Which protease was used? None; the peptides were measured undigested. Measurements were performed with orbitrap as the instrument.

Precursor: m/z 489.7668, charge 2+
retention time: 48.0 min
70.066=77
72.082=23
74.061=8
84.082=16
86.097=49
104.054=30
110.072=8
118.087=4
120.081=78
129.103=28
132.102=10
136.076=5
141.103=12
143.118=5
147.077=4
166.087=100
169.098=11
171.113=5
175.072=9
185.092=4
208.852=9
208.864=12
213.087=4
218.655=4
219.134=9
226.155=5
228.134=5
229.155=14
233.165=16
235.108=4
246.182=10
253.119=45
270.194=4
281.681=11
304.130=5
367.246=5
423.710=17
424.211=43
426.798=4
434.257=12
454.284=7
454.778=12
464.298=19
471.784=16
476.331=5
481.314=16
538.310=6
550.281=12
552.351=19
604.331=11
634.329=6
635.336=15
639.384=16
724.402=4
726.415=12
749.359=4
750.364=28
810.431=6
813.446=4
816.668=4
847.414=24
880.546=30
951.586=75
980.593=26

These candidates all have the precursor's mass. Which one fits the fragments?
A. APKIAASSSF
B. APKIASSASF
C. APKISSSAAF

Option A. Counting the matched b and y ions gives 9 for A, 7 for B and 4 for C.

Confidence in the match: 99%
Peak assignments:
imm(P)	70.066
imm(K-17)	84.082
imm(L/I)	86.097
imm(F)	120.081
a2	141.103
SS-28 internal	147.077
y1	166.087
b2	169.098
SS internal	175.072
PK internal	226.155
y2-18	235.108
y2	253.119
b5	481.314
b6	552.351
b7	639.384
b8	726.415
y8	810.431
b9	813.446